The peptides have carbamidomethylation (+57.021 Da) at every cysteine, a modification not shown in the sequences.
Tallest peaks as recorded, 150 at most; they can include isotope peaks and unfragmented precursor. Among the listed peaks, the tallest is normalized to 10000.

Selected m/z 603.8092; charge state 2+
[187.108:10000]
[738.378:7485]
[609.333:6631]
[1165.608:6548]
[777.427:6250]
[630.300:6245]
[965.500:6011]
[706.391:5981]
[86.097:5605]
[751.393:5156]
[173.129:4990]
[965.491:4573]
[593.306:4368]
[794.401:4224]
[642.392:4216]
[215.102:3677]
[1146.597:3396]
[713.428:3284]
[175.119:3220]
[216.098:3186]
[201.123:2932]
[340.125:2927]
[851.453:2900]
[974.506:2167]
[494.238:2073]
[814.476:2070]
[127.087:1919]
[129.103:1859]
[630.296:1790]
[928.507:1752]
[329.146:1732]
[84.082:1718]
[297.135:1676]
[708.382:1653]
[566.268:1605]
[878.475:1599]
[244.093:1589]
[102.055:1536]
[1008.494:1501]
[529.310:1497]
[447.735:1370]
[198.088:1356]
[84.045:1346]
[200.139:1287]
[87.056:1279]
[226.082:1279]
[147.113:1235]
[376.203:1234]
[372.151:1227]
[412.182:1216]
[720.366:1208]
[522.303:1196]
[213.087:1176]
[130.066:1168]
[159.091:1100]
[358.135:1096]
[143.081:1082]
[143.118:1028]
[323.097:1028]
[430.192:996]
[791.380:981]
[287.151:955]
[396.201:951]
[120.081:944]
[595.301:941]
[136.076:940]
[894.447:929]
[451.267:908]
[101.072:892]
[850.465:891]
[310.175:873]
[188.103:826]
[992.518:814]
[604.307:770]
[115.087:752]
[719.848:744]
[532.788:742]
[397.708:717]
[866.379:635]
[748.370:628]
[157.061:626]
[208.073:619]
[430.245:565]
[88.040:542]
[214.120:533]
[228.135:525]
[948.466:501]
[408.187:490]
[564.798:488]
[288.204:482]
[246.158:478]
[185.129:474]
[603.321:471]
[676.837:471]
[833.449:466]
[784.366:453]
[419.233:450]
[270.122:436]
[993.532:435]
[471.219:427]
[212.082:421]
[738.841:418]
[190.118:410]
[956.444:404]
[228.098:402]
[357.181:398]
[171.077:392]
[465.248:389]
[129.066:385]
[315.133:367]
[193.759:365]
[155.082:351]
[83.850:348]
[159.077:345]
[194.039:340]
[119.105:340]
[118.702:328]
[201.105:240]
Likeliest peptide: DVNTALVM[Oxidation]TAR
Match confidence: very strong, 99%
Next best: none in contention
Mass error: -3.0 ppm
Bonds covered: 8 of 10
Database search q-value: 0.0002
Ion assignments: y1 (175.119), y2 (246.158), y4 (494.238), y5 (593.306), y6 (706.391), y7 (777.427), y8 (878.475), y9 (992.518), b2 (215.102), b3 (329.146), b4 (430.192), y5-CH4SO (529.310), y6-CH4SO (642.392), y7-CH4SO (713.428), y8-CH4SO (814.476), y9-H2O (974.506), b4-H2O (412.182), a1 (88.040), a2 (187.108), precursor-NH3 2+ (595.301), immonium L/I (86.097), immonium N (87.056)

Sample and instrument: Sample origin: Pseudomonas aeruginosa BWHPSA046. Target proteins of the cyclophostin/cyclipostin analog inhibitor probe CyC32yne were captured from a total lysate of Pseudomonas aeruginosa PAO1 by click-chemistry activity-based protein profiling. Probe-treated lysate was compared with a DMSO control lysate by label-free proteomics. Conditions of this sample: strain: PAO1; material: total cell lysate; extract: streptavidin enrichment of desthiobiotin-clicked proteins. Digestion enzyme: trypsin. Instrument of acquisition: Q Exactive Plus. Fragment peaks have been charge-reduced to 1+ wherever their charge could be determined.